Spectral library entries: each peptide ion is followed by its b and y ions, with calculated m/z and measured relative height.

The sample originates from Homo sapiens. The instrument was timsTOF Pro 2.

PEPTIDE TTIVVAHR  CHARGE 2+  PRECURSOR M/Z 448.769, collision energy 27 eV
312.18 19 y2
316.19 27 b3
383.21 28 y3
482.28 100 y4
581.35 100 y5
694.44 48 y6
795.48 9 y7

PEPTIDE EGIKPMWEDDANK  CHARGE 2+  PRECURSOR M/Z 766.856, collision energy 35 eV
428.25 59 b4
447.22 46 y4
562.25 55 y5
656.34 42 b6
691.29 55 y6
842.42 45 b7
877.37 100 y7
971.47 41 b8
1086.49 27 b9
1105.46 94 y9
1233.56 66 y10
1386.60 24 b12

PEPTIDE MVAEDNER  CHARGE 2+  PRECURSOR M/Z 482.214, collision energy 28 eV
231.12 19 b2
302.15 10 b3
418.20 12 y3
533.23 10 y4
662.27 37 y5
733.31 100 y6
832.38 28 y7

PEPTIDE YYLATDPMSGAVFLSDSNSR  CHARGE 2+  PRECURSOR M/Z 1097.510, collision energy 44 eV
440.22 44 b3
463.23 10 y4
511.26 58 b4
665.28 54 y6
727.33 36 b6
925.44 23 y8
1024.51 46 y9
1099.48 100 b10

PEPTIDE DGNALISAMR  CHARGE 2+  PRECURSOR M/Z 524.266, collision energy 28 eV
287.10 40 b3
306.16 38 y2
358.14 26 b4
377.20 30 y3
464.23 100 y4
471.22 29 b5
577.31 95 y5
671.34 13 b7
690.40 82 y6
761.43 48 y7
873.41 5 b9
875.48 28 y8
932.50 20 y9

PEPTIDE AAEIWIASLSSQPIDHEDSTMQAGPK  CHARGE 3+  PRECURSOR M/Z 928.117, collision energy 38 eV
272.12 29 b3
385.21 39 b4
571.29 41 b5
684.37 18 b6
755.41 20 b7
763.35 36 y14^2+
842.44 34 b8
870.90 42 y16^2+
914.41 55 y17^2+
955.52 19 b9
970.95 52 y18^2+
982.47 60 b18^2+
1014.47 44 y19^2+
1042.56 31 b10
1049.99 100 y20^2+
1063.47 8 y10
1106.53 45 y21^2+
1199.57 36 y22^2+
1200.53 45 y11
1257.65 45 b12

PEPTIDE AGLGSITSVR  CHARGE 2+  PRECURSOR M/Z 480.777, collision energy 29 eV
361.22 64 y3
462.27 100 y4
575.35 87 y5
662.38 55 y6
719.40 57 y7
832.49 77 y8
889.51 56 y9